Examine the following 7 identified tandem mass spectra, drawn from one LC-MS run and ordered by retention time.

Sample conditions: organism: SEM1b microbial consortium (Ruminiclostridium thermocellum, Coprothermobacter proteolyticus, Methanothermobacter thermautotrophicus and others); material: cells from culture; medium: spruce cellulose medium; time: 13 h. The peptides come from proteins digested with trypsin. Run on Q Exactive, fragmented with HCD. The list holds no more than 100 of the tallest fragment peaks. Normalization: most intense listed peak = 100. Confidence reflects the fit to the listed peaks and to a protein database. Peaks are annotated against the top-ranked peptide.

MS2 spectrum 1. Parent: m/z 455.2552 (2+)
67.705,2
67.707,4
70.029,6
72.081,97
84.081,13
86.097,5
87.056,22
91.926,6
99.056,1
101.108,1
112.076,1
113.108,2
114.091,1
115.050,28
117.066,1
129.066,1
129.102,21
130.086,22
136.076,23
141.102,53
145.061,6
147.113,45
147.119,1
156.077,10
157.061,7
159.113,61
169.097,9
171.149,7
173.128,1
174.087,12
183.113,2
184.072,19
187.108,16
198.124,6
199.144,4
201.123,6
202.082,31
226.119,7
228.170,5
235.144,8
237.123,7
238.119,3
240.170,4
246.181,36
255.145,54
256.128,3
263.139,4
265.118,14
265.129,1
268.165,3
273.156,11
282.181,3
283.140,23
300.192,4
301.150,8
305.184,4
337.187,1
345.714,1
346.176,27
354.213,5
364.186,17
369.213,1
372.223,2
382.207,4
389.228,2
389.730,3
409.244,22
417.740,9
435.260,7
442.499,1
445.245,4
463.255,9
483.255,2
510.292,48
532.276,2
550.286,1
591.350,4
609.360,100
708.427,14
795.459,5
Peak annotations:
147.11  y1
246.18  y2
409.24  y3
510.29  y4
609.36  y5
305.18  y5^2+
708.43  y6
795.46  y7
115.05  b2
202.08  b3
301.15  b4
129.10  y1-18
130.09  y1-17
228.17  y2-18
591.35  y5-18
345.71  y6-18^2+
389.23  y7-18^2+
417.74  y8-18^2+
184.07  b3-18
283.14  b4-18
382.21  b5-18
483.26  b6-18
87.06  a2
174.09  a3
273.16  a4
117.07  GS-28 internal
145.06  GS internal
159.11  SV-28 internal
169.10  SV-18 internal
171.15  VV-28 internal
173.13  VT-28 internal
183.11  VT-18 internal
187.11  SV internal
199.14  VV internal
201.12  VT internal
235.14  YV-28 internal
237.12  TY-28 internal
263.14  YV internal
265.12  TY internal
282.18  VVT-18 internal
300.19  VVT internal
346.18  VTY-18 internal
364.19  VTY internal
463.26  VVTY internal
72.08  imm V
84.08  imm K-17
101.11  imm K
136.08  imm Y
Proposed peptides:
1. GGSVVTYVK: 99%
PTMs: none
Matched intensity: 80%

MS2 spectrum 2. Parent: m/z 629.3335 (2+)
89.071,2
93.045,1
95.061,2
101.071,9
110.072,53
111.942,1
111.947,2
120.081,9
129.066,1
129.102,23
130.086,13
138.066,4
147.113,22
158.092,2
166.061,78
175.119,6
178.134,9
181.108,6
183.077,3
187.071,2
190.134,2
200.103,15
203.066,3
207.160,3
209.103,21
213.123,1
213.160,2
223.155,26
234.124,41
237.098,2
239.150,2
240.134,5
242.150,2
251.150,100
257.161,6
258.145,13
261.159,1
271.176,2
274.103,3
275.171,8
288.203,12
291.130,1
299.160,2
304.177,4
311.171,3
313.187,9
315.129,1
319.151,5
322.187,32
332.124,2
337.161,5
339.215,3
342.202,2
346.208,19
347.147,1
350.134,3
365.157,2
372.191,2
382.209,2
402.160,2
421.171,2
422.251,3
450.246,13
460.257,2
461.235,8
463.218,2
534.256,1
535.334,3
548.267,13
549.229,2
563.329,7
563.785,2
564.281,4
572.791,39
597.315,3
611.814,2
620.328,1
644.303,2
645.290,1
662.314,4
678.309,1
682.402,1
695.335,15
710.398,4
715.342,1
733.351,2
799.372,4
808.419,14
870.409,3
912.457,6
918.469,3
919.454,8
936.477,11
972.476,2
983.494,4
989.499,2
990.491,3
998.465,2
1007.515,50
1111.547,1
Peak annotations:
147.11  y1
275.17  y2
346.21  y3
461.24  y4
548.27  y5
695.34  y6
808.42  y7
936.48  y8
1007.52  y9
572.79  y10^2+
251.15  b2
322.19  b3
450.25  b4
563.33  b5
710.40  b6
912.46  b8
983.49  b9
1111.55  b10
129.10  y1-18
130.09  y1-17
257.16  y2-18
258.15  y2-17
678.31  y6-17
918.47  y8-18
919.45  y8-17
989.50  y9-18
990.49  y9-17
563.79  y10-18^2+
564.28  y10-17^2+
304.18  b3-18
223.16  a2
422.25  a4
535.33  a5
682.40  a6
620.33  parent-18^2+
181.11  HA-28 internal
187.07  DA internal
200.10  AQ internal
203.07  SD internal
209.10  HA internal
242.15  QL internal
261.16  LF internal
274.10  SDA internal
313.19  AQL internal
315.13  DAQ internal
332.12  FSD-18 internal
337.16  HAQ internal
350.13  FSD internal
402.16  SDAQ internal
421.17  FSDA internal
460.26  AQLF internal
463.22  LFSD internal
101.07  imm Q
110.07  imm H
120.08  imm F
Proposed peptides:
1. IHAQLFSDAQK: 99%
PTMs: none
Matched intensity: 73%

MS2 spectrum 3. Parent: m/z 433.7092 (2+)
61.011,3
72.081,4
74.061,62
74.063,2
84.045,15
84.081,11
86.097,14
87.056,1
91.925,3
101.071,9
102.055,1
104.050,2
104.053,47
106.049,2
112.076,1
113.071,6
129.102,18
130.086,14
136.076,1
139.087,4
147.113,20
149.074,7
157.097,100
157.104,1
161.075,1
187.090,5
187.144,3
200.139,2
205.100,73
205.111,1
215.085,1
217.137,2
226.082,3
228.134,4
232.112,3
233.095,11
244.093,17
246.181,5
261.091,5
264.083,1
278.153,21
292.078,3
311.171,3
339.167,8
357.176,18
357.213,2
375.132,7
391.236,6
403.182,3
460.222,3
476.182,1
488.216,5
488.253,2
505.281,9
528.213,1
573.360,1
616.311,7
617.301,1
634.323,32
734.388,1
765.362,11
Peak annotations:
147.11  y1
278.15  y2
391.24  y3
505.28  y4
634.32  y5
765.36  y6
233.10  b2
476.18  b4
129.10  y1-18
130.09  y1-17
488.25  y4-17
616.31  y5-18
617.30  y5-17
215.09  b2-18
74.06  a1
205.10  a2
200.14  NL-28 internal
226.08  EN-18 internal
228.13  NL internal
244.09  EN internal
261.09  ME internal
339.17  ENL-18 internal
357.18  ENL internal
375.13  MEN internal
488.22  MENL internal
84.05  imm E-18
84.08  imm K-17
86.10  imm L/I
87.06  imm N
102.06  imm E
104.05  imm M
Proposed peptides:
1. TMENLMK: 99%
PTMs: none
Matched intensity: 71%

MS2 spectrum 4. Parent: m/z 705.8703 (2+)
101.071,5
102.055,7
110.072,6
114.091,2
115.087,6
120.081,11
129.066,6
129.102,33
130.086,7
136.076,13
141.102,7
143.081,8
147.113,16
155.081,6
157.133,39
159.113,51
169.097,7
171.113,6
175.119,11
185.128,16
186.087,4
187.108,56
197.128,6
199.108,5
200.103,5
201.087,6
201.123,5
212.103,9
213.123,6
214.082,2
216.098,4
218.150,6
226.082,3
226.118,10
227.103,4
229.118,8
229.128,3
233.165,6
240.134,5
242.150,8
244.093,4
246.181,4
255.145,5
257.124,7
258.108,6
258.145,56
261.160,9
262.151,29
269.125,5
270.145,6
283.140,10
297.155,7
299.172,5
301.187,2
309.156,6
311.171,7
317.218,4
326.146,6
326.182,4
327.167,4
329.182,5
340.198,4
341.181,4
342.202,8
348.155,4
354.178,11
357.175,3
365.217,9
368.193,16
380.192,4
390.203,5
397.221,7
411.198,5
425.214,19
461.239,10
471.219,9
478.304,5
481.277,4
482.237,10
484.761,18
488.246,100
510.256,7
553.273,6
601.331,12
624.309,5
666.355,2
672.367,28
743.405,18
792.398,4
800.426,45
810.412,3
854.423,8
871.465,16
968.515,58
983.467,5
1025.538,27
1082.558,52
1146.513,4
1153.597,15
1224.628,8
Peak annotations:
175.12  y1
262.15  y2
488.25  y4
601.33  y5
672.37  y6
743.41  y7
800.43  y8
871.47  y9
968.52  y10
484.76  y10^2+
1025.54  y11
1082.56  y12
1153.60  y13
1224.63  y14
187.11  b2
258.15  b3
329.18  b4
810.41  b11
471.22  y4-17
169.10  b2-18
240.13  b3-18
311.17  b4-18
368.19  b5-18
425.21  b6-18
792.40  b11-18
159.11  a2
301.19  a4
101.07  AG-28 internal
115.09  AA-28 internal
129.07  AG internal
143.08  AA internal
155.08  GP internal
157.13  AI-28 internal
171.11  VA internal
185.13  AI internal
186.09  AGG internal
199.11  PE-28 internal
200.10  AAG internal
212.10  GGP internal
226.12  GPA internal
227.10  PE internal
242.15  VAA internal
257.12  AAGG internal
283.14  AGGP internal
297.16  PAGA internal
299.17  VAAG internal
481.28  PAGAAI internal
102.06  imm E
Proposed peptides:
1. SVAAGGPAGAAIPESR: 99%
PTMs: none
Matched intensity: 72%

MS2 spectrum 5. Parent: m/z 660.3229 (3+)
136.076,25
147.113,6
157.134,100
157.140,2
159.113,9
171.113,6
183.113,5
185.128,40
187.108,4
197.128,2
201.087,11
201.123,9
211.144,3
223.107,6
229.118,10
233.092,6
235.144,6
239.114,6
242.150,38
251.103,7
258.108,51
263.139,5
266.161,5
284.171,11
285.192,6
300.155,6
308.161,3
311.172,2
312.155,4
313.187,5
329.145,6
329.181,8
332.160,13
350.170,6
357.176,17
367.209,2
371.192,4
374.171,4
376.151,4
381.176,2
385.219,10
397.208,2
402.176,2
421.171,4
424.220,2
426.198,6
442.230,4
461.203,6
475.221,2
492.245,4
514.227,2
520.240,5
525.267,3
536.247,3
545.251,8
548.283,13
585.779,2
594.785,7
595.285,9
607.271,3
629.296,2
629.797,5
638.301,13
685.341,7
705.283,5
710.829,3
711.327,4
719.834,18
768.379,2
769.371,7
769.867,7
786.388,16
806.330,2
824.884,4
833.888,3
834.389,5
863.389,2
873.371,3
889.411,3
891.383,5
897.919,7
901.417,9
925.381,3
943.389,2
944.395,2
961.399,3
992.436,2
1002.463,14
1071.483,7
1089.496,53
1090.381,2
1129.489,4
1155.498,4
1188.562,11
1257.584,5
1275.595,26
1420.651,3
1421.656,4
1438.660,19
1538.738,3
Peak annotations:
147.11  y1
284.17  y2
385.22  y3
548.28  y4
685.34  y5
786.39  y6
901.42  y7
1002.46  y8
1089.50  y9
545.25  y9^2+
1188.56  y10
594.79  y10^2+
1275.60  y11
638.30  y11^2+
1438.66  y12
719.83  y12^2+
769.37  y13^2+
833.89  y14^2+
897.92  y16^2+
185.13  b2
242.15  b3
313.19  b4
442.23  b5
266.16  y2-18
367.21  y3-18
768.38  y6-18
1071.48  y9-18
536.25  y9-18^2+
585.78  y10-18^2+
1257.58  y11-18
629.30  y11-18^2+
1420.65  y12-18
710.83  y12-18^2+
824.88  y14-18^2+
889.41  y16-17^2+
424.22  b5-18
157.13  a2
285.19  a4
159.11  SV-28 internal
171.11  LG internal
187.11  SV internal
201.09  AE internal
201.12  EV-28 internal
223.11  YS-28 internal
229.12  EV internal
233.09  YS-18 internal
235.14  VY-28 internal
239.11  TH internal
251.10  YS internal
258.11  GAE internal
263.14  VY internal
300.16  AEV internal
332.16  VYS-18 internal
350.17  VYS internal
357.18  GAEV internal
371.19  LGAE internal
402.18  THY internal
136.08  imm Y
595.29  y10^2+ isotope
711.33  y12-18^2+ isotope
769.87  y13^2+ isotope
834.39  y14^2+ isotope
1421.66  y12-18 isotope
Proposed peptides:
1. ALGAEVYSVSTDTHYTHK: 99%
PTMs: none
Matched intensity: 86%

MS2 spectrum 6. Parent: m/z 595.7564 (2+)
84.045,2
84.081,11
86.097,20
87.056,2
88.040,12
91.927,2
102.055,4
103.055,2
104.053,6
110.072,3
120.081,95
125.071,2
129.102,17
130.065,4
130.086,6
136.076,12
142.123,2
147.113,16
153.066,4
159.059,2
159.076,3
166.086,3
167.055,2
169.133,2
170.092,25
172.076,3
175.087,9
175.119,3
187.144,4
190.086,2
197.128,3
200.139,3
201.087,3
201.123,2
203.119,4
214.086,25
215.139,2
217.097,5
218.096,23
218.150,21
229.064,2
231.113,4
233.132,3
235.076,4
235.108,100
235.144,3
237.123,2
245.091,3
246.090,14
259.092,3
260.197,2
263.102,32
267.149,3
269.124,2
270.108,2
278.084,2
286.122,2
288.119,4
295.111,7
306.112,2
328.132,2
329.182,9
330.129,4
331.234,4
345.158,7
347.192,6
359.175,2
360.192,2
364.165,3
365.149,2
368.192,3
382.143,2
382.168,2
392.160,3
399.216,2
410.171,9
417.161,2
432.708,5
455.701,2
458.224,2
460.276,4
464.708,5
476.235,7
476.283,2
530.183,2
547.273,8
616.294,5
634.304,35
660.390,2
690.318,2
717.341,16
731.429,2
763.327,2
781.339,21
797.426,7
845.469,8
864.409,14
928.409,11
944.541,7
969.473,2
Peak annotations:
147.11  y1
218.15  y2
347.19  y3
476.24  y4
547.27  y5
634.30  y6
781.34  y7
928.41  y8
464.71  y8^2+
263.10  b2
410.17  b3
129.10  y1-18
130.09  y1-17
200.14  y2-18
201.12  y2-17
329.18  y3-18
458.22  y4-18
616.29  y6-18
717.34  y7-64
763.33  y7-18
382.17  y7-18^2+
864.41  y8-64
432.71  y8-64^2+
455.70  y8-18^2+
245.09  b2-18
392.16  b3-18
88.04  a1
235.11  a2
159.08  SA internal
201.09  AE internal
235.08  M[+15.9949]S internal
259.09  EE internal
270.11  SAE-18 internal
288.12  SAE internal
295.11  FM[+15.9949] internal
306.11  M[+15.9949]SA internal
330.13  AEE internal
382.14  FM[+15.9949]S internal
417.16  SAEE internal
84.05  imm E-18
84.08  imm K-17
102.06  imm E
104.05  imm M
120.08  imm F
Proposed peptides:
1. DFFM[+15.9949]SAEEAK: 99%
PTMs: oxidation on M4
Matched intensity: 66%

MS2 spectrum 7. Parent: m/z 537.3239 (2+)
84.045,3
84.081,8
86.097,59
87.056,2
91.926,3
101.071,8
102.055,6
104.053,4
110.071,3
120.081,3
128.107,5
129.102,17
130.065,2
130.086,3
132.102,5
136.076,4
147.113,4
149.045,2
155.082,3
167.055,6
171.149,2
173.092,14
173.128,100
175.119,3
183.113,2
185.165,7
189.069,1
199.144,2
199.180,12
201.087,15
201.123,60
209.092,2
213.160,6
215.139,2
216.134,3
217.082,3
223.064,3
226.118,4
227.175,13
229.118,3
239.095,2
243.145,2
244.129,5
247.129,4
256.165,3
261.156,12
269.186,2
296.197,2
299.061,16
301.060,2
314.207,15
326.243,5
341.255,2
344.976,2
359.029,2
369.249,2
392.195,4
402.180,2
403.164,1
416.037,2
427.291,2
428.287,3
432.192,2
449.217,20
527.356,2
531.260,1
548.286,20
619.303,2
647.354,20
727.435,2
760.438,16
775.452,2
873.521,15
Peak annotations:
147.11  y1
261.16  y2
392.20  y3
449.22  y4
548.29  y5
647.35  y6
760.44  y7
873.52  y8
201.12  b2
314.21  b3
427.29  b4
129.10  y1-18
130.09  y1-17
243.15  y2-18
244.13  y2-17
432.19  y4-17
531.26  y5-17
183.11  b2-18
296.20  b3-18
173.13  a2
171.15  VV-28 internal
185.17  VI-28 internal
189.07  GM internal
199.14  VV internal
199.18  IL-28 internal
213.16  VI internal
227.18  IL internal
256.17  VVG internal
326.24  VIL internal
369.25  LVVG internal
402.18  VGMN internal
84.08  imm K-17
86.10  imm L/I
87.06  imm N
104.05  imm M
Proposed peptides:
1. TVILVVGMNK: 99%
PTMs: none
Matched intensity: 75%